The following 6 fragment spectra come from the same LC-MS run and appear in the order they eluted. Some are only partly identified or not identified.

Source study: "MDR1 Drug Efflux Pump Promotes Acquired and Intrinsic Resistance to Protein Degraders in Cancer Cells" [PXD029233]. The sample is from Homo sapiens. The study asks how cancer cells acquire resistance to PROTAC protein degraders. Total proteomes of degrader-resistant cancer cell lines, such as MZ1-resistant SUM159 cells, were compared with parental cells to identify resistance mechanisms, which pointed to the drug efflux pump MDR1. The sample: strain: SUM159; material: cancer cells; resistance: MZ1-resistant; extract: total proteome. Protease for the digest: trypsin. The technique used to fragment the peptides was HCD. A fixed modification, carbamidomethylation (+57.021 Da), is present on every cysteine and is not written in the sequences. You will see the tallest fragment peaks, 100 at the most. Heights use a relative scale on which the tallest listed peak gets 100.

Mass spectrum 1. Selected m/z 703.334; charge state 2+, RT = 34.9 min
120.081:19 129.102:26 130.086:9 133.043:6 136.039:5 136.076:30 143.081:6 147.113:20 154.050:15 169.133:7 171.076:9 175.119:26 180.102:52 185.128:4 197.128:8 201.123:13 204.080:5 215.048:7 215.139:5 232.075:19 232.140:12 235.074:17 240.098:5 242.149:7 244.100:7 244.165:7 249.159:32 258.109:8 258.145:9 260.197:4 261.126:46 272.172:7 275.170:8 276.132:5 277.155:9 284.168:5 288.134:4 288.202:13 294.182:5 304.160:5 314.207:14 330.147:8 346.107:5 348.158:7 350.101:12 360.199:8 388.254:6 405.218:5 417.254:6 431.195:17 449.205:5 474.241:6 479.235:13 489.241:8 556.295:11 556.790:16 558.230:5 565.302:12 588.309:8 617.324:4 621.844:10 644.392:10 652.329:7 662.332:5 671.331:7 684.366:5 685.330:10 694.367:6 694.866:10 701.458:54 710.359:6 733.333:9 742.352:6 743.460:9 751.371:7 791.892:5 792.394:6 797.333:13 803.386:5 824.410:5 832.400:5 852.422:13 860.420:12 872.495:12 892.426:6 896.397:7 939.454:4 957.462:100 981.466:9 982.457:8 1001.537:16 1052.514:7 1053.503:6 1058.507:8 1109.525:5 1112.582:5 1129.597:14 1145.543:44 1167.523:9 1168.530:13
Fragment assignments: 175.12 y1, 304.16 y2, 617.32 y5, 803.39 y7, 957.46 y9, 479.24 y9++, 1058.51 y10, 1145.54 y11, 261.13 b2, 348.16 b3, 449.21 b4, 939.45 y9-H2O, 197.13 b2-CH4SO, 330.15 b3-H2O, 431.20 b4-H2O, 671.33 prec-CH4SO++
Peptide: IM[+15.9949]STPGGEEAIER
Probability: 99%
Apparently also in the isolation window: YLQEEVNINRK/2 at m/z 703.38, with 147.11 y1, 277.16 b2, 417.25 y3, 872.50 y7, 1001.54 y8, 1129.60 y9

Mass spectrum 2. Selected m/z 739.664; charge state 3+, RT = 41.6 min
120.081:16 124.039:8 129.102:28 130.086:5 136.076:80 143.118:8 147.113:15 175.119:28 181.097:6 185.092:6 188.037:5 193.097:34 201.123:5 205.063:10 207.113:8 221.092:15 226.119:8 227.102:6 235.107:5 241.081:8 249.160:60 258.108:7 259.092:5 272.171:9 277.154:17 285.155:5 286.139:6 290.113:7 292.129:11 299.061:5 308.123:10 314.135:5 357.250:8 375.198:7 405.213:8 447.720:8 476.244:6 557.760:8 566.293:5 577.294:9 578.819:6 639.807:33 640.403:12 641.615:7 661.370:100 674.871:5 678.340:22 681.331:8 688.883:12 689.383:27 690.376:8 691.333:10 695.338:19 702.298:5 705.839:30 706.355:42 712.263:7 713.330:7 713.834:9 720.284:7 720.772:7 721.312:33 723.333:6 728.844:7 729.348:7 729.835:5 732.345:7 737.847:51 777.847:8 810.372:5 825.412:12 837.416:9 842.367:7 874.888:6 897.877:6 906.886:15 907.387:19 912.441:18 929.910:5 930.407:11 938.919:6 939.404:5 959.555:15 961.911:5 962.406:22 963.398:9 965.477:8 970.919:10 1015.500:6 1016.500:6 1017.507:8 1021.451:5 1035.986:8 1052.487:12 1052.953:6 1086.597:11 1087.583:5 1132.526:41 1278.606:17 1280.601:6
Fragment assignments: 147.11 y1, 837.42 y7, 965.48 y9, 1278.61 y12, 639.81 y12++, 713.33 y13++, 777.85 y14++, 842.37 y15++, 906.89 y16++, 970.92 y17++, 277.15 b2, 405.21 b3, 129.10 y1-H2O, 130.09 y1-NH3, 810.37 y15-CH4SO++, 874.89 y16-CH4SO++, 897.88 y16-H2O++, 938.92 y17-CH4SO++, 961.91 y17-H2O++, 962.41 y17-NH3++, 249.16 a2, 314.14 internal PES, 120.08 immonium F, 136.08 immonium Y, 713.83 y13++ M+1, 907.39 y16++ M+1
Peptide: IYQEEEM[+15.9949]PESGAGSEFNRK
Probability: 99%

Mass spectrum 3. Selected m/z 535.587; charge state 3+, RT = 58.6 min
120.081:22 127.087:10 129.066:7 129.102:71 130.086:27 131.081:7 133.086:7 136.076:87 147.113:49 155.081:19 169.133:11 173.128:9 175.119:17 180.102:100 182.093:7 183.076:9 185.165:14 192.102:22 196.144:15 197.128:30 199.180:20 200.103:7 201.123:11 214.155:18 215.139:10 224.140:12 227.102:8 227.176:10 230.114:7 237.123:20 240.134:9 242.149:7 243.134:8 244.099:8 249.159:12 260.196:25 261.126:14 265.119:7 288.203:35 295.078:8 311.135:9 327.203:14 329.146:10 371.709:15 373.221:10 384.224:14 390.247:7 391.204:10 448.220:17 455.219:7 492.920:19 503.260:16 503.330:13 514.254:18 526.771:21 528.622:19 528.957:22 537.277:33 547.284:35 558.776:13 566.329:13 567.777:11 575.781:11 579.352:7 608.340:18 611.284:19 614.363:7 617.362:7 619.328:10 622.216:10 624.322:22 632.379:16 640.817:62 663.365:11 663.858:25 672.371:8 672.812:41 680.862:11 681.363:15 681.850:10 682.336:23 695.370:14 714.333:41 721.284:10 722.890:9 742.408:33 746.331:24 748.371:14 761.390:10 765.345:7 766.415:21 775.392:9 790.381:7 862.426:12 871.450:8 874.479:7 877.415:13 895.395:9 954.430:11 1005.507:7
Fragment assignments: 147.11 y1, 391.20 y3, 448.22 y4, 611.28 y5, 672.81 y11++, 746.33 y12++, 261.13 b2, 895.40 b7, 129.10 y1-H2O, 130.09 y1-NH3, 327.20 y3-CH4SO, 384.22 y4-CH4SO, 547.28 y5-CH4SO, 775.39 y7-CH4SO, 862.43 y8-CH4SO, 640.82 y11-CH4SO++, 714.33 y12-CH4SO++, 197.13 b2-CH4SO, 514.25 prec-CH4SO+++, 120.08 immonium F, 136.08 immonium Y
Peptide: LM[+15.9949]FDRSEVYGPM[+15.9949]K
Probability: 99%
Apparently also in the isolation window: QIILEKEETEELK/3 at m/z 534.63, with 242.15 b2, 260.20 y2, 619.33 y5, 748.37 y6, 877.42 y7, 1005.51 y8

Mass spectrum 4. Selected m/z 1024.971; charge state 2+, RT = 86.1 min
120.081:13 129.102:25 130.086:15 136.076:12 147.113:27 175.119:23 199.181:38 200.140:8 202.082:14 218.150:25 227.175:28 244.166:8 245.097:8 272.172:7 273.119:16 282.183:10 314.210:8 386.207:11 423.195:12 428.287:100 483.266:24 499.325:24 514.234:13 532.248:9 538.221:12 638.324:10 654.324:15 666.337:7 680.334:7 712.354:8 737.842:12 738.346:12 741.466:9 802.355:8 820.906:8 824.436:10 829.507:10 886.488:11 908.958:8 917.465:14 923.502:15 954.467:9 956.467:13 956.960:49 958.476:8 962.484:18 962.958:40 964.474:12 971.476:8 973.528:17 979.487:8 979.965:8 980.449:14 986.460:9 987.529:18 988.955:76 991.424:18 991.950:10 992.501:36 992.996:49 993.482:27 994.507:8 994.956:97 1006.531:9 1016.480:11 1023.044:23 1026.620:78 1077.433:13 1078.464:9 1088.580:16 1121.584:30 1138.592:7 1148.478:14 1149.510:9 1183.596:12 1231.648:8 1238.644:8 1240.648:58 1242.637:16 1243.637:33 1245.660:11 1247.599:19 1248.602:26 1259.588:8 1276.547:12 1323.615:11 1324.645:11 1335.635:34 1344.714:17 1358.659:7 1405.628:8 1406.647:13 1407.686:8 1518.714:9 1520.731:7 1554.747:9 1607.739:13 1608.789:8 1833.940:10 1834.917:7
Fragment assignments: 175.12 y1, 272.17 y2, 483.27 y5, 1077.43 y11, 1148.48 y12, 1276.55 y13, 532.25 b5, 514.23 b5-H2O, 954.47 b9-H2O
Peptide: TPM[+15.9949]SVLQQAGGSMM[+15.9949]DGPGPR
Probability: 50%
Runners-up: TPM[+15.9949]SVLQQAGGSM[+15.9949]MDGPGPR, probability 40%

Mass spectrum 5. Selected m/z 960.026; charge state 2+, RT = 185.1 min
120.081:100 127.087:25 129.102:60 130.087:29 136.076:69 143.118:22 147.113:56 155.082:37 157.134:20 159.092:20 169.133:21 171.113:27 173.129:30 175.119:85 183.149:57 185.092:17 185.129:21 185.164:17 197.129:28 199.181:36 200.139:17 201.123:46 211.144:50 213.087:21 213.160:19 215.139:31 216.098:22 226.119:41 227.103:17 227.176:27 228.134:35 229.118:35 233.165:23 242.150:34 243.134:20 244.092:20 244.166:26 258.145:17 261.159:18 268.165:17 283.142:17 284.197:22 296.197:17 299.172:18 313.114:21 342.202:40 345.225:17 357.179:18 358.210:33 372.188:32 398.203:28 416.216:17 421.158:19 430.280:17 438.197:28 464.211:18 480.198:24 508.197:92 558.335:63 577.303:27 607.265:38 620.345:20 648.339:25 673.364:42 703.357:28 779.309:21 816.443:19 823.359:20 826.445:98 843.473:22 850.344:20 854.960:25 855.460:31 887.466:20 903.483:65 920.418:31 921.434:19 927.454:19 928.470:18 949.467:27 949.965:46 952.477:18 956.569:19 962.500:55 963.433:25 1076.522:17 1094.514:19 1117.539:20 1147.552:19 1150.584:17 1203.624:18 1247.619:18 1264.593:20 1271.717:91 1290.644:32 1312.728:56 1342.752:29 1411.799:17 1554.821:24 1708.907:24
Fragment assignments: 175.12 y1, 345.23 y3, 1271.72 y13, 1342.75 y14, 1554.82 y16, 826.45 y17++, 1708.91 y18, 854.96 y18++, 903.48 y19++, 211.14 b2, 268.17 b3, 577.30 b6, 648.34 b7, 183.15 a2, 620.35 a7, 226.12 internal APG, 228.13 internal GAV, 244.09 internal GGE, 357.18 internal LGGE, 438.20 internal PDAPG, 120.08 immonium F, 855.46 y18++ M+1
Peptide: LPGPPDAPGAVFVLGGEGLR
Probability: 90%

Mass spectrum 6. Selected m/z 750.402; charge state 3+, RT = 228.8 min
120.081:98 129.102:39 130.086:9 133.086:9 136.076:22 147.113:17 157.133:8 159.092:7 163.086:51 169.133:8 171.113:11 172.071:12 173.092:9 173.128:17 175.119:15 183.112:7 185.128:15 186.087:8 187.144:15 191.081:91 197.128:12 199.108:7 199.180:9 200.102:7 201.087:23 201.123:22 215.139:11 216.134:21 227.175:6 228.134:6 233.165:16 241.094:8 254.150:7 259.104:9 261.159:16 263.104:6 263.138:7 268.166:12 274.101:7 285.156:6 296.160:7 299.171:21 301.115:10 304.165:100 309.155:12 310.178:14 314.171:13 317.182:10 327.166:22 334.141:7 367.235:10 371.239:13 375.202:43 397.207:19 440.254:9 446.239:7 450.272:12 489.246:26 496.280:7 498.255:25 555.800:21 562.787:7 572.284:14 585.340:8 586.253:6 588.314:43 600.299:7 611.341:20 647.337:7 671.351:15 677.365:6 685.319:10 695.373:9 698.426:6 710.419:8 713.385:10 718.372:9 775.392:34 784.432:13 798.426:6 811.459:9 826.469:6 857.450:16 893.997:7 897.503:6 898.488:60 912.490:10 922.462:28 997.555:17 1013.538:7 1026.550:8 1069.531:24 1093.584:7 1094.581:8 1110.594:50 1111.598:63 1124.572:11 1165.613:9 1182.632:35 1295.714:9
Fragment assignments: 147.11 y1, 647.34 y6, 718.37 y7, 775.39 y8, 922.46 y9, 1069.53 y10, 172.07 b2, 259.10 b3, 600.30 b6, 129.10 y1-H2O, 130.09 y1-NH3, 201.12 y4-NH3++, 241.09 b3-H2O, 120.08 immonium F
Peptide: GNSLDIPVAVTIFFGANDSALK
Probability: 90%